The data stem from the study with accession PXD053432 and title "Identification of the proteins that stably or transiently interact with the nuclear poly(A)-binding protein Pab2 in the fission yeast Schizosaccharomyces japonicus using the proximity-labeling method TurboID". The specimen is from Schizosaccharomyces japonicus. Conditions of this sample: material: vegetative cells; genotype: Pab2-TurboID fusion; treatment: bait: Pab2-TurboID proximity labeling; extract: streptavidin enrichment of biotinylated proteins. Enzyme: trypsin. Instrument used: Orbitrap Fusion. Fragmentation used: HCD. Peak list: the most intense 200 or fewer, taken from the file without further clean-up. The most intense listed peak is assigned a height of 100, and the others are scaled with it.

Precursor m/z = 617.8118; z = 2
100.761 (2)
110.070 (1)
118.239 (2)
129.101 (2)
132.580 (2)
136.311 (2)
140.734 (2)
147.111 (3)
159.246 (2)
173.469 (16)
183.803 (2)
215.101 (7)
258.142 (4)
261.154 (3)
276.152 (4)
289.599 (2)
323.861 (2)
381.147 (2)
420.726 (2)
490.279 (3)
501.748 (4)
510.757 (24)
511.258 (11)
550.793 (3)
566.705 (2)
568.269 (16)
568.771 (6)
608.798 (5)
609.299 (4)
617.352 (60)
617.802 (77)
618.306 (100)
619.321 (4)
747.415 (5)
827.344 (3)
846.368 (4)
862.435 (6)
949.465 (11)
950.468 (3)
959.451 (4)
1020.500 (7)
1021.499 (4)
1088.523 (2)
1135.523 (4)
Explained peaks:
- y(1)-H2O, 129.101
- y(1), 147.111
- b(2), 215.101
- a(3), 258.142
- y(2), 276.152
- y(4), 490.279
- y(9)-H2O^2+, 501.748
- y(9)^2+, 510.757
- y(9)^2+ M+1, 511.258
- y(10)^2+, 568.269
- y(10)^2+ M+1, 568.771
- p-H2O^2+, 608.798
- p-H2O^2+ M+1, 609.299
- p^2+, 617.802
- p^2+ M+1, 618.306
- y(6), 747.415
- b(8), 846.368
- y(7), 862.435
- y(8), 949.465
- y(8) M+1, 950.468
- b(9), 959.451
- y(9), 1020.500
- y(9) M+1, 1021.499
- y(10), 1135.523
Sequence: VDASDKETIEK
Certainty: secure
Molecular formula: C51H87N13O22 | Theoretical neutral mass: 1233.6089 Da | Explained intensity: 73% | Bond coverage: 9 of 10 | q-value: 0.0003 | Observed mass: 1233.609 Da | Stretches of unproven order: K6-E7